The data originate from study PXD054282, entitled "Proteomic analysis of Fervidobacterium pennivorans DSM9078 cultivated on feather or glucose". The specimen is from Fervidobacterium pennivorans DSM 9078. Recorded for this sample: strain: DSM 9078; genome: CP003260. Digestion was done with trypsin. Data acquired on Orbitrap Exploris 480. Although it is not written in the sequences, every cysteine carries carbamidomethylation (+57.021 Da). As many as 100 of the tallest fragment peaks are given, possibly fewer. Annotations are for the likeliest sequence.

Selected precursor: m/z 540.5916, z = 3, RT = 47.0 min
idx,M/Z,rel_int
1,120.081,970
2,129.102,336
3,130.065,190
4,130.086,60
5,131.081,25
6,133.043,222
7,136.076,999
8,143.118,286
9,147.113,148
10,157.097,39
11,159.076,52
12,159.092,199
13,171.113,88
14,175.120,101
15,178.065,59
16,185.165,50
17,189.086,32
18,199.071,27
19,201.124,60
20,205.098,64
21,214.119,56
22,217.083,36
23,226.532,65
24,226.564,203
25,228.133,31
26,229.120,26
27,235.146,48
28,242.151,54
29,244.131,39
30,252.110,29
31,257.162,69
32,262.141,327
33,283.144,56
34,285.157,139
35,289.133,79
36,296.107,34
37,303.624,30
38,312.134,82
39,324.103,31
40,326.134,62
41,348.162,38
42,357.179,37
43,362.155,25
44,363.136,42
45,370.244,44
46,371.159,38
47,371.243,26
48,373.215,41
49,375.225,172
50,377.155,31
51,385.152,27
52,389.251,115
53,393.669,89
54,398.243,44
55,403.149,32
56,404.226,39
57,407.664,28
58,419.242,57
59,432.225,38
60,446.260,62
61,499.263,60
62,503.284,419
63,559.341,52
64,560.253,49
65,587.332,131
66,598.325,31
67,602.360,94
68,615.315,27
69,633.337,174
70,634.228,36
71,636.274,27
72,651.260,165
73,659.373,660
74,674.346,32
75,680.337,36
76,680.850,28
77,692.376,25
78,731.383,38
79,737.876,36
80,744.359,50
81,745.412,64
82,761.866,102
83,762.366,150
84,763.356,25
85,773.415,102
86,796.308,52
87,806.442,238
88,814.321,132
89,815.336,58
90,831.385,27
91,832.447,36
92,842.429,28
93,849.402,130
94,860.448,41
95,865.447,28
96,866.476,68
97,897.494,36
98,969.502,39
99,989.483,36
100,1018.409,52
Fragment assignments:
120.081: imm(F)
129.102: y1-H2O
130.086: y1-NH3
133.043: a1
136.076: imm(Y)
147.113: y1
157.097: int. GV
201.124: int. ID-CO
205.098: int. FG
214.119: int. GVG
228.133: int. VGA
229.120: int. ID
242.151: int. GAI
244.131: y2-H2O
262.141: y2
285.157: int. GVGA
289.133: b2
296.107: int. CY-CO
324.103: int. CY
326.134: b5^2
357.179: int. GAID
363.136: int. TTC
375.225: y3
407.664: b6^2
446.260: y4
503.284: y5
602.360: y6
634.228: b5-NH3
651.260: b5
659.373: y7
796.308: b6-H2O
806.442: y8
814.321: b6
969.502: y9
1018.409: b8
What it could be: {"CKTTCYFGVGAIDK": "99%"}
Modified residues: only the fixed ones
Elemental formula: C70H110N18O22S2
Monoisotopic mass: 1618.7483 Da
Precursor error: +2.8 ppm
Matched intensity: 59%
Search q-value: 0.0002
Protein: Alcohol dehydrogenase, class IV (Ferpe_1767, H9UE77)
Protein positions: 16-29
Organism: Fervidobacterium pennivorans
Order taken from the database: C1-K2, T3-C5
Looks chimeric with: VYRPAWSEEDTLR, 3+, precursor 541.27. Ions: y1 175.120, y3 389.251, b3 419.242, b5 587.332, y6 762.366, b6 773.415, b7 860.448, b8 989.483